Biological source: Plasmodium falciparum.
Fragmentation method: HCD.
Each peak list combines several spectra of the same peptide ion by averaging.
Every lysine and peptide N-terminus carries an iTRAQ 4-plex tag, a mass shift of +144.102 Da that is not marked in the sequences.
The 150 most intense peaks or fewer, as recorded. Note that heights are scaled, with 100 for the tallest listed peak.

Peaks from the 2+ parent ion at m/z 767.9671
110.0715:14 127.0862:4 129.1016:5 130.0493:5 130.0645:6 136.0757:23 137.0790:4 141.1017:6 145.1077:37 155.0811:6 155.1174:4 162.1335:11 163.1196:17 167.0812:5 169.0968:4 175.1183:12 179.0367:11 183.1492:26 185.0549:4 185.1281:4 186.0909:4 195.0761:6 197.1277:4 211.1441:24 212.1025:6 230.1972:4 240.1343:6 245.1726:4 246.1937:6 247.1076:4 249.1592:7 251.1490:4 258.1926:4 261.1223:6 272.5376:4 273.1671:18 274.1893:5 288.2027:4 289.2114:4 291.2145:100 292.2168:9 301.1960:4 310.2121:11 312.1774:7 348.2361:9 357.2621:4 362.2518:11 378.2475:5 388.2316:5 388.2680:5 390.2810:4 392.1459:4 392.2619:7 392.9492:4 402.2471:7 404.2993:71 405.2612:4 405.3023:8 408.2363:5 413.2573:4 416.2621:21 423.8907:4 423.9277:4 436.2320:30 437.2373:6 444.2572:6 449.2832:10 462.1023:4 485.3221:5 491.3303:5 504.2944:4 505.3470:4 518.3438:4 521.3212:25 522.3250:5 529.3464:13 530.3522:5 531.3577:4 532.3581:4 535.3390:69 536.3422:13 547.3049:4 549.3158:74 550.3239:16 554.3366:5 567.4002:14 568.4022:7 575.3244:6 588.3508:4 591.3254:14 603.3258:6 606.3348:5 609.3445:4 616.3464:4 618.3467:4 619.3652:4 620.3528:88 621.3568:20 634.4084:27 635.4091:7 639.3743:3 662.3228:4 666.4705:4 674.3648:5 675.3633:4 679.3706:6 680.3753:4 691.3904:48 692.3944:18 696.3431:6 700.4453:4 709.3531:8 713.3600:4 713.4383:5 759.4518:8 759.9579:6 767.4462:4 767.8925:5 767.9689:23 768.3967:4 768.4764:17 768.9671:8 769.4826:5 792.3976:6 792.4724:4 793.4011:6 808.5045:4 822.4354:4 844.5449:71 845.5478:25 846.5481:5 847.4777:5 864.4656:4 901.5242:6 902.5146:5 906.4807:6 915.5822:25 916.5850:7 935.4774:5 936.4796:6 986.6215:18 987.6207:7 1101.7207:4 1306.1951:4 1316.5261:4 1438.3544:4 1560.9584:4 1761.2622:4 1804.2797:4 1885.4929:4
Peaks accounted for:
y1	291.2145
b4	620.3528
b3	549.3158
y2	404.2993
y6	844.5449
y3	535.3390
b5	691.3904
intact tag	145.1077
b2	436.2320
y4	634.4084
PL-CO internal	183.1492
y7	915.5822
y6 isotope	845.5478
a3	521.3212
PL internal	211.1441
parent(2+)	767.9689
imm. Y	136.0757
b4 isotope	621.3568
y8	986.6215
b5 isotope	692.3944
b1	273.1671
parent(2+) isotope	768.4764
b3 isotope	550.3239
y3 isotope	536.3422
PLV internal	310.2121
y1 isotope	292.2168
y2 isotope	405.3023
parent-NH3(2+)	759.4518
parent(2+) 2nd isotope	768.9671
y7 isotope	916.5850
y4 isotope	635.4091
y8 isotope	987.6207
AP-CO internal	141.1017
b4-NH3	603.3258
parent-NH3(2+) isotope	759.9579
b2 isotope	437.2373
b7	901.5242
AAP internal	240.1343
a3 isotope	522.3250
PLVML internal	554.3366
y1-NH3	274.1893
a2	408.2363
b5-NH3	674.3648
b7 isotope	902.5146
y6 2nd isotope	846.5481
AP internal	169.0968
b5-NH3 isotope	675.3633
a1	245.1726
imm. Y isotope	137.0790
LA internal	185.1281
Possible identities:
* QYLAAPLVMLK: 99%
Monoisotopic mass: 1533.9196 Da
Explained intensity: 65%
Order taken from the database: P6-L7